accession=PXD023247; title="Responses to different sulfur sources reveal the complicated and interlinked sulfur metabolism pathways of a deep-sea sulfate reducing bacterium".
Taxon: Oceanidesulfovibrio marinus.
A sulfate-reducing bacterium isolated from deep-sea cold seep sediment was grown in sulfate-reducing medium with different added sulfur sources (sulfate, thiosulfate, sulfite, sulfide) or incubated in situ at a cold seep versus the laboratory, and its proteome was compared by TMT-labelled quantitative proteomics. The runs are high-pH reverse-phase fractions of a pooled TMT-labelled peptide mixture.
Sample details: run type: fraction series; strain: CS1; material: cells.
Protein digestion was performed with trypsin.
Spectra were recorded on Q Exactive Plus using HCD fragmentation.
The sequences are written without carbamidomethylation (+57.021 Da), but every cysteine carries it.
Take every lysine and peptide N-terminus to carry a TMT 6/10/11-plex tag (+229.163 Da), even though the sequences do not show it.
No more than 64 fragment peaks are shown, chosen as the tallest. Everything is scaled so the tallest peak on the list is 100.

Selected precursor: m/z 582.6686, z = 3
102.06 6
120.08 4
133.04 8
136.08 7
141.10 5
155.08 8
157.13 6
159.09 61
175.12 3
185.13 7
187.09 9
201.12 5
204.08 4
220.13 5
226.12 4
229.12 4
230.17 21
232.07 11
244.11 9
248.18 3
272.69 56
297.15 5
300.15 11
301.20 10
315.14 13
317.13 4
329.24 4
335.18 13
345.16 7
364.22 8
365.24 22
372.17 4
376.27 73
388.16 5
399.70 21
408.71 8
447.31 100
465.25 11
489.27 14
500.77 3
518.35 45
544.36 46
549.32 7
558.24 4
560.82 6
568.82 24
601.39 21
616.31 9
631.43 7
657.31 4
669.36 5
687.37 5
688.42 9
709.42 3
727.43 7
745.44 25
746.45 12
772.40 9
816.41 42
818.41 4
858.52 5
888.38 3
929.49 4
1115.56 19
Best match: VCPTELADLAAK
Certainty: very strong, 99%
Modifications: only the fixed ones
Chemical formula: C71[13C]8H134N16[15N]2O23S
Monoisotopic mass: 1744.9799 Da
Matched intensity: 41%
Cleavages seen: 10 of 11
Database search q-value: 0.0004
Source protein: Alkyl hydroperoxide reductase C (DQK91_12665, A0A6P1ZEE0)
Organism: Oceanidesulfovibrio marinus
Measured neutral mass: 1744.984 Da
Termini: one end was not made by the enzyme
Residues whose order the peaks leave open: P3-T4
Interpreted peaks: 376.27: y1, 447.31: y2, 518.35: y3, 631.43: y4, 746.45: y5, 329.24: b1, 489.27: b2, 687.37: b4, 816.41: b5, 929.49: b6, 1115.56: b8, 669.36: b4-18, 300.15: int. LAD, 102.06: imm. E, 133.04: imm. C(cam), 230.17: cleaved tag